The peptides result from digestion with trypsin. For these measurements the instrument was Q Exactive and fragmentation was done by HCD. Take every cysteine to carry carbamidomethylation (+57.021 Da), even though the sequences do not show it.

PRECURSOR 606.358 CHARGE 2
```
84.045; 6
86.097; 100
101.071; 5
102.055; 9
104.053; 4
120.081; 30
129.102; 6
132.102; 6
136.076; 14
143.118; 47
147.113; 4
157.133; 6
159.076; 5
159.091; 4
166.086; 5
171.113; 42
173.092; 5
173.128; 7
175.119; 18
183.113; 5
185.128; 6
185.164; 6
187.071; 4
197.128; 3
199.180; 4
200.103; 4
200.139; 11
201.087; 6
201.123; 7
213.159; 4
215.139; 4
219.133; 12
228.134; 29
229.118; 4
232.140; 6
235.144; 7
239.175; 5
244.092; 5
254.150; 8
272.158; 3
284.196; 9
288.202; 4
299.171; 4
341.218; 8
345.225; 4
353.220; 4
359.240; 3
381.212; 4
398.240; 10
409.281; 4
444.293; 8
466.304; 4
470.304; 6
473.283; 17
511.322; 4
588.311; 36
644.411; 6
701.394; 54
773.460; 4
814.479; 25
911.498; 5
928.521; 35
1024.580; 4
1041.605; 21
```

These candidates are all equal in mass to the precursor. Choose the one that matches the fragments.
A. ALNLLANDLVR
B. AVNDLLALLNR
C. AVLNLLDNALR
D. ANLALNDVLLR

Candidate C.

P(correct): 0.99
Peak identities:
imm L/I 86.097
a2 143.118
internal AL-CO 157.133
b2 171.113
y1 175.119
internal AL 185.128
internal VL-CO 185.164
internal LN-CO 200.139
internal LD-CO 201.123
internal VL 213.159
internal LN 228.134
internal LD 229.118
b3 284.196
y2 288.202
internal NAL 299.171
internal LNL 341.218
y3 359.240
b4-NH3 381.212
b4 398.240
y4 473.283
b5 511.322
y5 588.311
y6 701.394
y7 814.479
y8-NH3 911.498
y8 928.521
y9-NH3 1024.580
y9 1041.605